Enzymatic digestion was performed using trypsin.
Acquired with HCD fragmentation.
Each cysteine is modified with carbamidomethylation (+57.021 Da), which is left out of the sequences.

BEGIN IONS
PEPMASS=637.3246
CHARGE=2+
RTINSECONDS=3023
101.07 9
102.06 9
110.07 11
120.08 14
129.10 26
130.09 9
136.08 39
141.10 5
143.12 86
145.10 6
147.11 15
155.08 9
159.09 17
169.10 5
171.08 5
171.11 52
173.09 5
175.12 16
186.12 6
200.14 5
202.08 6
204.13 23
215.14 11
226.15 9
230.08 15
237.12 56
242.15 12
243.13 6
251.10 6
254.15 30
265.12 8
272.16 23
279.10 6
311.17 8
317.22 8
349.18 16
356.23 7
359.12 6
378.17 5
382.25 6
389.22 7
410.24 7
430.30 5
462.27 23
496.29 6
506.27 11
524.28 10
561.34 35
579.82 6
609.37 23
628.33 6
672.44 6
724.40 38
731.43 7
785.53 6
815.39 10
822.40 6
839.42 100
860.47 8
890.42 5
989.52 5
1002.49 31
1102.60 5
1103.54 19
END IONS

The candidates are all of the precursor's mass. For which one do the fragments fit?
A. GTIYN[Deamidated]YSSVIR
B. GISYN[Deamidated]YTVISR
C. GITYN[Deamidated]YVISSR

Candidate C: GITYN[Deamidated]YVISSR. Number of matched b and y ions: 6 for A, 3 for B and 10 for C.

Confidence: 99%
Assigned peaks: 175.12 y1, 349.18 y3, 462.27 y4, 561.34 y5, 724.40 y6, 839.42 y7, 1002.49 y8, 1103.54 y9, 171.11 b2, 272.16 b3, 822.40 y7-NH3, 254.15 b3-H2O, 143.12 a2, 215.14 int. IT, 237.12 int. TY-CO, 251.10 int. YN[Deamidated]-CO, 265.12 int. TY, 279.10 int. YN[Deamidated], 378.17 int. N[Deamidated]YV, 136.08 immonium Y